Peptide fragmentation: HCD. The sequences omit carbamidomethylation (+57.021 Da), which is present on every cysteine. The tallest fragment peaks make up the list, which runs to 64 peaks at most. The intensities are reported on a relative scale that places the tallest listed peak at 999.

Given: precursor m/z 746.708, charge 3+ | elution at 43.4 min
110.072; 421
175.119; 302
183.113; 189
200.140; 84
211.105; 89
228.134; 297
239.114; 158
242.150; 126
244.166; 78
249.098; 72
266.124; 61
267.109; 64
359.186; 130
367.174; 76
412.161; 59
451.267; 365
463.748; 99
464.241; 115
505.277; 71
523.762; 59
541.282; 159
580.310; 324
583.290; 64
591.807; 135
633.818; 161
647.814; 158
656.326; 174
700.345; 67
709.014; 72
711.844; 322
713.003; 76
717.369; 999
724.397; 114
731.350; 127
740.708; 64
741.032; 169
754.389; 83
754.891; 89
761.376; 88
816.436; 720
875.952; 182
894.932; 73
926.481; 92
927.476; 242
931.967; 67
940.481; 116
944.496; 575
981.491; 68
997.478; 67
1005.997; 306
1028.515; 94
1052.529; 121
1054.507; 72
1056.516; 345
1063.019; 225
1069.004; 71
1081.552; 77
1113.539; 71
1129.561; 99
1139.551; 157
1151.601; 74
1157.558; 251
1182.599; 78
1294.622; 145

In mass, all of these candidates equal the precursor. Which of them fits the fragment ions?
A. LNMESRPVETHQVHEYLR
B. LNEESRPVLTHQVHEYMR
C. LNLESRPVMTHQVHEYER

(A)

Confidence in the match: 99%
Fragment matches:
110.07,Imm-H
175.12,y(1)
200.14,a(2)
211.11,b(2)-NH3
228.13,b(2)
239.11,int. TH
249.10,int. HE-H2O
266.12,int. HQ
267.11,int. HE
359.19,y(5) 2+
367.17,int. THQ
451.27,y(3)
463.75,y(7)-H2O 2+
464.24,b(8) 2+
541.28,y(8) 2+
580.31,y(4)
583.29,y(9)-NH3 2+
591.81,y(9) 2+
647.81,b(11) 2+
656.33,y(10) 2+
700.35,y(5)-NH3
709.01,y(17) 3+
711.84,b(12) 2+
717.37,y(5)
731.35,b(6)
740.71,p-H2O 3+
741.03,p-NH3 3+
754.39,y(12) 2+
754.89,y(12) 2+ isotope
761.38,b(13) 2+
816.44,y(6)
875.95,y(14) 2+
926.48,y(7)-H2O
927.48,b(8)
931.97,y(15)-NH3 2+
940.48,y(15) 2+
944.50,y(7)
997.48,y(16)-NH3 2+
1006.00,y(16) 2+
1028.52,a(9)
1054.51,y(17)-NH3 2+
1056.52,b(9)
1063.02,y(17) 2+
1081.55,y(8)
1129.56,a(10)
1139.55,b(10)-H2O
1157.56,b(10)
1182.60,y(9)
1294.62,b(11)